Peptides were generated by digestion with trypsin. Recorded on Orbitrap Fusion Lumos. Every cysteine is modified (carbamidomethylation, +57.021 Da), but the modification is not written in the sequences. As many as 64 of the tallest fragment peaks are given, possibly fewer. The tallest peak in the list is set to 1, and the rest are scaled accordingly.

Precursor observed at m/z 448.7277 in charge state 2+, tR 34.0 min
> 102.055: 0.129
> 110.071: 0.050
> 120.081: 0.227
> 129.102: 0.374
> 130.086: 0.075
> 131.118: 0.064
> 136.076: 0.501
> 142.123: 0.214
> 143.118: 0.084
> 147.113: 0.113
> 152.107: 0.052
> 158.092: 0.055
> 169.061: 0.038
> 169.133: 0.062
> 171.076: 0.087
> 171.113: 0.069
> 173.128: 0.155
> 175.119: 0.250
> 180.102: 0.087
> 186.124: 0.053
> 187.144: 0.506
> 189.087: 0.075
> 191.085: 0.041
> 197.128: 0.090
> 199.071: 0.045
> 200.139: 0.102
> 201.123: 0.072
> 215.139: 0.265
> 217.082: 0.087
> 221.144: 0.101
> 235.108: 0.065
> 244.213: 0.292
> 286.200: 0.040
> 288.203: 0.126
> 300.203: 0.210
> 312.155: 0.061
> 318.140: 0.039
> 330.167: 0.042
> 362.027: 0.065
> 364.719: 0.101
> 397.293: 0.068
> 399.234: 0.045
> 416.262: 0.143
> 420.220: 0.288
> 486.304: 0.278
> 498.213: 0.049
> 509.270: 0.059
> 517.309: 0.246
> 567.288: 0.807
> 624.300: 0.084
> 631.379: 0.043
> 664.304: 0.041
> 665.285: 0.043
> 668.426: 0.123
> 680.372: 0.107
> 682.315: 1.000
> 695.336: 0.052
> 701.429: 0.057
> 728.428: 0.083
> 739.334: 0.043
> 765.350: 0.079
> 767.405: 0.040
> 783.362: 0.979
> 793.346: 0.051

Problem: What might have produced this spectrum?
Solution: ITDFGTSR
ID confidence: 0.99
Runners-up: nothing close

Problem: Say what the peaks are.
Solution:
- y6+, 682.315
- y7+, 783.362
- y5+, 567.288
- a2+, 187.144
- y4+, 420.220
- b2+, 215.139
- y1+, 175.119
- F immonium, 120.081
- b2-H2O+, 197.128
- TD internal, 217.082
- TS-H2O internal, 171.076
- y7-H2O+, 765.350
- TS internal, 189.087
- b3-H2O+, 312.155
- y1-NH3+, 158.092
- TD-H2O internal, 199.071
- y6-NH3+, 665.285
- b3+, 330.167
- y6-H2O+, 664.304

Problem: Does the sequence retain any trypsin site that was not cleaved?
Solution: There are none.

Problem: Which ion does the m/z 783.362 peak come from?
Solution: mz=783.362; ion=y7+; description=the last 7 residues (TDFGTSR), charge 1+

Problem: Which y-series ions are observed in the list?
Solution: y1, y4, y5, y6 and y7.